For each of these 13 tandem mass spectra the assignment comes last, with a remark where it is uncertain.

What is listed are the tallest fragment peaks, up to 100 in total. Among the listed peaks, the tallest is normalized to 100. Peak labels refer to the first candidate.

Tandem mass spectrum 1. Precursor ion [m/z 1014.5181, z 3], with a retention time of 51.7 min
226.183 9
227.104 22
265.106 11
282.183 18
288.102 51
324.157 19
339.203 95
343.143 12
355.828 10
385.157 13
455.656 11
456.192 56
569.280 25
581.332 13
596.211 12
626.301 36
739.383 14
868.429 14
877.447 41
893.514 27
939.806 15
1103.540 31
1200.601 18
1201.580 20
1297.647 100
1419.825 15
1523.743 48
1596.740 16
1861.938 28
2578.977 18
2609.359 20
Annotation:
877.45: y8
1103.54: y10
1200.60: y11
1297.65: y12
1523.74: y14
1861.94: y17
288.10: b2
385.16: b3
456.19: b4
569.28: b5
626.30: b6
739.38: b7
868.43: b8
227.10: internal PE
282.18: internal PAL
324.16: internal PEP
339.20: internal LQP
343.14: internal C[+71.0371]PA
581.33: internal PALGLE
ID: [+42.0106]-AC[+71.0371]PALGLEALQPLQPEPPPEPAFSEAQK
Reliability: very likely, 90%
PTMs: acetylation on the N-terminus and propionamide on C2
Error: +3.6 ppm
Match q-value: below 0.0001
Taxon: Homo sapiens
Order not fixed by the main ion series: A1-C2, A9-Q11, P12-Q14, P15-E16, P19-E20, P21-K28

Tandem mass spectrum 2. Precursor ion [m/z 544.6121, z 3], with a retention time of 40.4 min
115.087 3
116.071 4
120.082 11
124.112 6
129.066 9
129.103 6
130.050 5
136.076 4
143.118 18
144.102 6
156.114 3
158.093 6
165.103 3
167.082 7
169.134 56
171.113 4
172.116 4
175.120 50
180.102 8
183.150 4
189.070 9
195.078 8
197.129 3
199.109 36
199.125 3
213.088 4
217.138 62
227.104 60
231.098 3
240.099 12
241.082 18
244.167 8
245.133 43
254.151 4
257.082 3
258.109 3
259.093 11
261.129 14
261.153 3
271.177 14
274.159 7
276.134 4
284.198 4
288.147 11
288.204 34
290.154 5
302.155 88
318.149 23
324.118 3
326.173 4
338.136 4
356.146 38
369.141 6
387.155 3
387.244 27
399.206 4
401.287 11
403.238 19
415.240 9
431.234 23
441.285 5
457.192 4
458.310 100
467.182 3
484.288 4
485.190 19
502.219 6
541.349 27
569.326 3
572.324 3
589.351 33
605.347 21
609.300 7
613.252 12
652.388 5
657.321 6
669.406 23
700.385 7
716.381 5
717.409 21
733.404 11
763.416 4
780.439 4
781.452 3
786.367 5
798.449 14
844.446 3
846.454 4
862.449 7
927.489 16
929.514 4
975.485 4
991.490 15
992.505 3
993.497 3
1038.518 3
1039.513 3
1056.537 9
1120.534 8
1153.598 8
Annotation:
175.12: y1
288.20: y2
401.29: y3
458.31: y4
605.35: y5
733.40: y6
862.45: y7
991.49: y8
1120.53: y9
609.30: y10^2+
245.13: b2
302.16: b3
415.24: b4
158.09: y1-NH3
271.18: y2-NH3
441.29: y4-NH3
541.35: y5-CH4SO
669.41: y6-CH4SO
716.38: y6-NH3
798.45: y7-CH4SO
844.45: y7-H2O
927.49: y8-CH4SO
1056.54: y9-CH4SO
657.32: y11-NH3^2+
217.14: a2
274.16: a3
387.24: a4
284.20: internal GLL
318.15: internal M[+15.9949]GL
338.14: internal PEE-H2O
356.15: internal PEE
369.14: internal EEQ-H2O
387.16: internal EEQ
399.21: internal MGIP
431.23: internal M[+15.9949]GLL
485.19: internal PEEE
613.25: internal PEEEQ
ID: IMGIPEEEQM[+15.9949]GLLR
Reliability: very likely, 95%
PTMs: oxidation on M10
Error: +5.3 ppm
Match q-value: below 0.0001
Taxon: Homo sapiens
Order not fixed by the main ion series: I1-M2

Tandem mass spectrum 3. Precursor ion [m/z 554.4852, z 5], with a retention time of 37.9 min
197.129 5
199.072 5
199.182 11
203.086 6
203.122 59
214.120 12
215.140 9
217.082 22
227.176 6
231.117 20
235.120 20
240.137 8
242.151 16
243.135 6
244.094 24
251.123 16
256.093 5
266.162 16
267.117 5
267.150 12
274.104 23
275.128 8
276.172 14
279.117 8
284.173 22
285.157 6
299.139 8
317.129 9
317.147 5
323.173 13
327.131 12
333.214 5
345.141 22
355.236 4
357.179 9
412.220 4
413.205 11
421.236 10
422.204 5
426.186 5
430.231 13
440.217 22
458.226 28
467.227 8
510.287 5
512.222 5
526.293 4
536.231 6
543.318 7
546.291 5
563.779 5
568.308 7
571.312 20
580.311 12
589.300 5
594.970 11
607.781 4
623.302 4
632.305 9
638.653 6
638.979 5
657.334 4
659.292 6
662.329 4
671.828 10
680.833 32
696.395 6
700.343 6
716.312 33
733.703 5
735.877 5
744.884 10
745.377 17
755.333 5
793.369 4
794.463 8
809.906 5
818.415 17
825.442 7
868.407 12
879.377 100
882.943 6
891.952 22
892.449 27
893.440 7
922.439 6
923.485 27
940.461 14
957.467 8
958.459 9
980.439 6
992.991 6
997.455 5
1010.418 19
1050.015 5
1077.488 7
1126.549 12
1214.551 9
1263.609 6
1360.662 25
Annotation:
284.17: y2
421.24: y3
568.31: y4
696.40: y5
825.44: y6
940.46: y7
1126.55: y8
563.78: y8^2+
1263.61: y9
632.31: y9^2+
1360.66: y10
680.83: y10^2+
744.88: y11^2+
818.42: y12^2+
891.95: y13^2+
594.97: y13^3+
957.47: y14^2+
638.65: y14^3+
992.99: y15^2+
662.33: y15^3+
1050.02: y16^2+
700.34: y16^3+
217.08: b2
274.10: b3
345.14: b4
458.23: b5
571.31: b6
266.16: y2-H2O
267.15: y2-NH3
623.30: y9-H2O^2+
671.83: y10-H2O^2+
735.88: y11-H2O^2+
809.91: y12-NH3^2+
882.94: y13-H2O^2+
199.07: b2-H2O
256.09: b3-H2O
327.13: b4-H2O
440.22: b5-H2O
317.15: a4
430.23: a5
543.32: a6
242.15: internal GAL
244.09: internal DGA
285.16: internal VNA
317.13: internal NAM
355.24: internal GALL
357.18: internal DGAL
426.19: internal MFF
510.29: internal FKPH
536.23: internal PHWD
793.37: internal PHWDEK
892.45: y13^2+ isotope
ID: TDGALLVNAMFFKPHWDEKFHHK
Reliability: near certain, 99%
PTMs: none
Error: +7.3 ppm
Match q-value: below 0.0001
Taxon: Homo sapiens
Order not fixed by the main ion series: T1-D2, H22-K23

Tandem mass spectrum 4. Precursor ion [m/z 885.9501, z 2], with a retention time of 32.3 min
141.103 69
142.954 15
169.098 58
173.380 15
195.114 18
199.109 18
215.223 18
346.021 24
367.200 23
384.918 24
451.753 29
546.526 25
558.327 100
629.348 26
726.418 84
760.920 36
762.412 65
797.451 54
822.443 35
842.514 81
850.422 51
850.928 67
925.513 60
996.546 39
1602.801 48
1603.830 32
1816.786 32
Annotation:
558.33: y5
726.42: y7
797.45: y8
925.51: y10
996.55: y11
1602.80: y16
850.42: y17^2+
169.10: b2
367.20: b4
141.10: a2
195.11: internal PP
199.11: internal PT
850.93: y17^2+ isotope
ID: APPTAC[+71.0371]YAGAAPAPSQVK
Reliability: very likely, 90%
PTMs: propionamide on C6
Error: +4.8 ppm
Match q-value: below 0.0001
Taxon: Homo sapiens
Order not fixed by the main ion series: P3-T4, A5-Y7, G9-A10, P12-A13, P14-K18

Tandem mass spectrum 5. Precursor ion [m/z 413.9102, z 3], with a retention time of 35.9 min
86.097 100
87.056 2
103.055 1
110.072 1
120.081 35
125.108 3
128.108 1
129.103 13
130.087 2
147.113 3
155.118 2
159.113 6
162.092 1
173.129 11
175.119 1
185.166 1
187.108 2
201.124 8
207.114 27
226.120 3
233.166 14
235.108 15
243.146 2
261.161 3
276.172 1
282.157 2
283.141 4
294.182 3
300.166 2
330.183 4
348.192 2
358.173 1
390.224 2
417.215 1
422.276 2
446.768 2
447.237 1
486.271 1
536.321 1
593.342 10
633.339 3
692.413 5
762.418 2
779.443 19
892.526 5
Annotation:
147.11: y1
294.18: y2
422.28: y3
536.32: y4
593.34: y5
692.41: y6
779.44: y7
390.22: y7^2+
892.53: y8
446.77: y8^2+
201.12: b2
348.19: b3
129.10: y1-H2O
130.09: y1-NH3
276.17: y2-H2O
762.42: y7-NH3
330.18: b3-H2O
173.13: a2
159.11: internal SV-CO
187.11: internal SV
207.11: internal SF-CO
233.17: internal FI-CO
235.11: internal SF
243.15: internal NK
261.16: internal FI
300.17: internal GNK
358.17: internal SVGN
447.24: internal GNKF
86.10: L/I immonium
87.06: N immonium
120.08: F immonium
ID: LSFISVGNKFK
Reliability: near certain, 99%
PTMs: none
Error: +5.2 ppm
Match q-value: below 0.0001
Taxon: Homo sapiens
Order not fixed by the main ion series: L1-S2

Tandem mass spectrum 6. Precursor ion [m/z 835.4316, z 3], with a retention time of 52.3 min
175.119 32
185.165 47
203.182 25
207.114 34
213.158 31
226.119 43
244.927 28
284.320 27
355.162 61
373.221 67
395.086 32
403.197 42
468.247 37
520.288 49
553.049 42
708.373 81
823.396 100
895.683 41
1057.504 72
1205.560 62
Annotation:
175.12: y1
373.22: y3
520.29: y4
708.37: y6
823.40: y7
1057.50: y9
213.16: b2
403.20: y7-H2O^2+
185.17: a2
226.12: internal PQ
355.16: internal PQE
468.25: internal PQEL
ID: LVSIGYPQELLSFAYDSTFPTR
Reliability: very likely, 90%
PTMs: none
Error: +3.8 ppm
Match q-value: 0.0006
Taxon: Homo sapiens
Order not fixed by the main ion series: L1-V2, S3-F13, A14-Y15, S17-T18, P20-T21

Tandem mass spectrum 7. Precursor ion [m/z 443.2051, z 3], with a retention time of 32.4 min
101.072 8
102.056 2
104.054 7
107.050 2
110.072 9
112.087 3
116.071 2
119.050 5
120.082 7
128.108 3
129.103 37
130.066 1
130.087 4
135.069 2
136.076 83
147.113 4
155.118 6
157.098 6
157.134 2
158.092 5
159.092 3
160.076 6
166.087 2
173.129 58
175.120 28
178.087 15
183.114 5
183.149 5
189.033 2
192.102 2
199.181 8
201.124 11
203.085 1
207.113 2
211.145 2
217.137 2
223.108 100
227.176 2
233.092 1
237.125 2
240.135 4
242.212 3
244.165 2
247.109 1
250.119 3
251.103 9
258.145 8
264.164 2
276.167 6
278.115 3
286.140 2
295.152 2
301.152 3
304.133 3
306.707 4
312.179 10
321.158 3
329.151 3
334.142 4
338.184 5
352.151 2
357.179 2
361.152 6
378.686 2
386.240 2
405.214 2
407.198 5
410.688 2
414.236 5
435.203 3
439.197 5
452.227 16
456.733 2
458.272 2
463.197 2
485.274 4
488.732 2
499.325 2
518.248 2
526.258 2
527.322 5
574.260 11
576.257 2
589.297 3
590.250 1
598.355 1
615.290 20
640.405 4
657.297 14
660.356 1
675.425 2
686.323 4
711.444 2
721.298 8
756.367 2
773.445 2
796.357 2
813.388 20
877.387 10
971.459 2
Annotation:
175.12: y1
312.18: y2
574.26: y4
721.30: y5
361.15: y5^2+
410.69: y6^2+
877.39: y7
439.20: y7^2+
488.73: y8^2+
251.10: b2
352.15: b3
158.09: y1-NH3
295.15: y2-NH3
657.30: y5-CH4SO
329.15: y5-CH4SO^2+
756.37: y6-CH4SO
378.69: y6-CH4SO^2+
813.39: y7-CH4SO
407.20: y7-CH4SO^2+
456.73: y8-CH4SO^2+
233.09: b2-H2O
334.14: b3-H2O
589.30: b6-H2O
223.11: a2
129.10: internal VG-CO
157.10: internal VG
173.13: internal TV-CO
183.11: internal TV-H2O
201.12: internal TV
240.14: internal TVG-H2O
258.15: internal TVG
304.13: internal GVM[+15.9949]
104.05: M immonium
110.07: H immonium
112.09: R-NH3 immonium
136.08: Y immonium
ID: SYTVGVM[+15.9949]MMHR
Reliability: likely, 80%
Other contenders: SYTVGVMM[+15.9949]MHR [long shot, 10%]; SYTVGVMMM[+15.9949]HR [long shot, 5%]
Too few site-determining ions to place the modification firmly.
Taxon: Homo sapiens

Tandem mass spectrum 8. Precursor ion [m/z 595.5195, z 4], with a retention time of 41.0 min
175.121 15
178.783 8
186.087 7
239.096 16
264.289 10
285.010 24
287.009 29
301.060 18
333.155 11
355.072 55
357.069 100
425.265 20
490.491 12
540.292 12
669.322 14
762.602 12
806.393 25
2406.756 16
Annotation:
175.12: y1
425.27: y3
540.29: y4
669.32: y5
806.39: y6
186.09: b2
333.16: b3
ID: NAFAC[+71.0371]FDEEASGFIHEDHLR
Reliability: very likely, 90%
PTMs: propionamide on C5
Error: +4.3 ppm
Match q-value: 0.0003
Taxon: Homo sapiens
Order not fixed by the main ion series: N1-A2, A4-I14, H18-L19

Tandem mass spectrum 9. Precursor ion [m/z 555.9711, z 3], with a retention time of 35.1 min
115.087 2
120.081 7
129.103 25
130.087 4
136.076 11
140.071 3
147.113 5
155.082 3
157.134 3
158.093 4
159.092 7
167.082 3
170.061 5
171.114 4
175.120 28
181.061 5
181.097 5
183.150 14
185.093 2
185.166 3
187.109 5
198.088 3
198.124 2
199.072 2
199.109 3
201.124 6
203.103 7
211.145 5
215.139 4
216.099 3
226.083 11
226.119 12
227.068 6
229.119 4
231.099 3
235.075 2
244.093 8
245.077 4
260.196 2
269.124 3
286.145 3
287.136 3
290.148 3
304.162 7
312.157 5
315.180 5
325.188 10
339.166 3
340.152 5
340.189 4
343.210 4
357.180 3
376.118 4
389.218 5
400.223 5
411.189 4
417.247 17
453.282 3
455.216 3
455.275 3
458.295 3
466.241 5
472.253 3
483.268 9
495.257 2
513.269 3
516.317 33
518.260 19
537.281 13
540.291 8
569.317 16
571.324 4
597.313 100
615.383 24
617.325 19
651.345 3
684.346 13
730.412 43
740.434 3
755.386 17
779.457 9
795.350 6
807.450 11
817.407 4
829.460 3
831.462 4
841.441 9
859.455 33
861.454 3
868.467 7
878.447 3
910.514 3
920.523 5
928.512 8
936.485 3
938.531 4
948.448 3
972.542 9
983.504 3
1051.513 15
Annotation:
175.12: y1
290.15: y2
389.22: y3
304.16: y5^2+
807.45: y7
920.52: y8
187.11: b2
617.33: b6
859.46: b8
972.54: b9
158.09: y1-NH3
339.17: y6-NH3^2+
841.44: b8-H2O
831.46: a8
120.08: F immonium
ID: VSLM[+15.9949]GLEILSAFVDR
Reliability: near certain, 99%
PTMs: oxidation on M4
Error: +6.4 ppm
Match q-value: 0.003
Taxon: Homo sapiens
Order not fixed by the main ion series: V1-S2, L3-L6, A11-F12

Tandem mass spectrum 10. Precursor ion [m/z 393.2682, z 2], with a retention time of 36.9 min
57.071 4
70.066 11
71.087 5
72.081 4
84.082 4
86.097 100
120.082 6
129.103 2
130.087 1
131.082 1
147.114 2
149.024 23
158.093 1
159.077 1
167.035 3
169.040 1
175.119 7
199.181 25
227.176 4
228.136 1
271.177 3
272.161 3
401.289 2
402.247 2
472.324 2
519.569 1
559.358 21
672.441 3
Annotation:
175.12: y1
401.29: y3
472.32: y4
559.36: y5
672.44: y6
227.18: b2
158.09: y1-NH3
271.18: y2-NH3
199.18: a2
131.08: internal SA-CO
159.08: internal SA
272.16: internal LSA
86.10: L/I immonium
ID: LLSAILR
Reliability: long shot, 20%
Other contenders: ILSAILR [long shot, 20%]; LLSALIR [long shot, 20%]; IISAILR [long shot, 20%]
The sequence fits with Ile and with Leu.

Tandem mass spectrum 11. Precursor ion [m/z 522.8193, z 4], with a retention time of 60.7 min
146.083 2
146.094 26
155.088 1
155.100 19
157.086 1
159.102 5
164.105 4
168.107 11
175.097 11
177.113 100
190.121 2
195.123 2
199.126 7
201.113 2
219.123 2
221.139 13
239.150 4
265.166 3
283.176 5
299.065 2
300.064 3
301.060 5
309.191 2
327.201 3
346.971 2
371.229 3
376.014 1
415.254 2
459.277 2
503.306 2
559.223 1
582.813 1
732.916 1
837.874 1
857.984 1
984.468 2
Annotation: no ion series assigned
ID: not identified

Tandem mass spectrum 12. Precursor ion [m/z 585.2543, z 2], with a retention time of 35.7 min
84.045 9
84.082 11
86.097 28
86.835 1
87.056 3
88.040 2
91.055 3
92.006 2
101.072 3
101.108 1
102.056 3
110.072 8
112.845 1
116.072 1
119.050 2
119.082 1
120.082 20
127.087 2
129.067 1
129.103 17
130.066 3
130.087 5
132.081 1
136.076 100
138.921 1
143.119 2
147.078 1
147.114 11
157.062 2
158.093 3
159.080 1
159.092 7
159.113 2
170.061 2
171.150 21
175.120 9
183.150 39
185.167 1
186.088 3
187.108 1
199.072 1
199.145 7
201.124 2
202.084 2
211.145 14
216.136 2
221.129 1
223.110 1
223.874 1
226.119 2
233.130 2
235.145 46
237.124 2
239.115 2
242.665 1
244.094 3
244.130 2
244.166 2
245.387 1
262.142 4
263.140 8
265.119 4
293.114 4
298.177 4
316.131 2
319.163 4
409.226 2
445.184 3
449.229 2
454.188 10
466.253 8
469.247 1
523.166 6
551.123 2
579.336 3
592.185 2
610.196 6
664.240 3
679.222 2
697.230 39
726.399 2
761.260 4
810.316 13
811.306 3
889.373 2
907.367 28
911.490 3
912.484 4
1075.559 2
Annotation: no ion series assigned
ID: none found

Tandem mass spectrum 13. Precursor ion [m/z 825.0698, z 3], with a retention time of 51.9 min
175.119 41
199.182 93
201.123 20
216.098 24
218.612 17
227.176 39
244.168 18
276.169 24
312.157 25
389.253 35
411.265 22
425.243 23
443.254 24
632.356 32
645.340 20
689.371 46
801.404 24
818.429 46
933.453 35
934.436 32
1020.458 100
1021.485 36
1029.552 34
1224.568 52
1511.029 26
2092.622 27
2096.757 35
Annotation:
175.12: y1
276.17: y2
389.25: y3
632.36: y5
689.37: y6
818.43: y7
933.45: y8
1020.46: y9
1224.57: y11
227.18: b2
443.25: b4
801.40: y7-NH3
425.24: b4-H2O
199.18: a2
201.12: internal SL
216.10: internal SQ
ID: LIESLSQM[+15.9949]LSMGFSDEGGWLTR
Reliability: toss-up, 50%
Other contenders: LIESLSQMLSM[+15.9949]GFSDEGGWLTR [toss-up, 45%]
Too few site-determining ions to place the modification firmly.
Taxon: Homo sapiens

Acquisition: In terms of species, the sample is from Homo sapiens. Sample conditions: material: primary hepatic stellate cells; treatment: recombinant His-tagged TSG-6; time: 2 h; extract: anti-His tag co-immunoprecipitation. Digestion protease: trypsin. Fragment spectra were generated by HCD and measured on Orbitrap Fusion.